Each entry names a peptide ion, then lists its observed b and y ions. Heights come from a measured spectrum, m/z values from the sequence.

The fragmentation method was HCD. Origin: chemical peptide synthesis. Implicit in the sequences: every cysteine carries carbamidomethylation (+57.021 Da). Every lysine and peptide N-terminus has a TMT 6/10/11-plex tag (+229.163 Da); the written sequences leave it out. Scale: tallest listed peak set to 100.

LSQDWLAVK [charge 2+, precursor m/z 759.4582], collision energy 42
343.254 ... 49% b1
376.276 ... 75% y1
430.286 ... 25% b2
475.344 ... 38% y2
546.381 ... 45% y3
558.345 ... 12% b3
659.465 ... 18% y4
673.372 ... 100% b4
845.545 ... 16% y5
859.451 ... 29% b5
960.572 ... 4% y6
972.535 ... 20% b6
1043.572 ... 17% b7
1088.630 ... 2% y7
1142.641 ... 4% b8
1175.662 ... 5% y8

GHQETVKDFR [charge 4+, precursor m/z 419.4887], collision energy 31
175.119 ... 14% y1
212.629 ... 19% b2^2
276.658 ... 26% b3^2
287.192 ... 15% b1
322.187 ... 100% y2
341.180 ... 17% b4^2
391.703 ... 2% b5^2
397.740 ... 15% y4^2
424.251 ... 65% b2
437.214 ... 3% y3
447.274 ... 12% y5^2
451.922 ... 11% b8^3
497.798 ... 29% y6^2
552.309 ... 6% b3
562.319 ... 26% y7^2
626.348 ... 13% y8^2

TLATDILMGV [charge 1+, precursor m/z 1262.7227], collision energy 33
331.218 ... 11% b1
444.302 ... 17% b2
515.339 ... 20% b3
616.387 ... 11% b4
731.414 ... 100% b5
844.498 ... 49% b6
957.582 ... 46% b7
1088.622 ... 15% b8
1145.644 ... 6% b9

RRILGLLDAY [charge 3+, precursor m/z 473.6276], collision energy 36
182.081 ... 24% y1
253.118 ... 3% y2
413.285 ... 7% b5^2
469.827 ... 16% b6^2
526.369 ... 12% b7^2
583.882 ... 100% b8^2
619.401 ... 5% b9^2
938.646 ... 1% b6

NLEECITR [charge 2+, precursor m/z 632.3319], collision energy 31
175.119 ... 74% y1
276.167 ... 11% y2
344.213 ... 44% b1
389.251 ... 7% y3
457.297 ... 27% b2
549.281 ... 59% y4
586.340 ... 71% b3
678.324 ... 60% y5
715.382 ... 98% b4
807.367 ... 40% y6
875.413 ... 100% b5
920.451 ... 49% y7
988.497 ... 55% b6
1089.545 ... 49% b7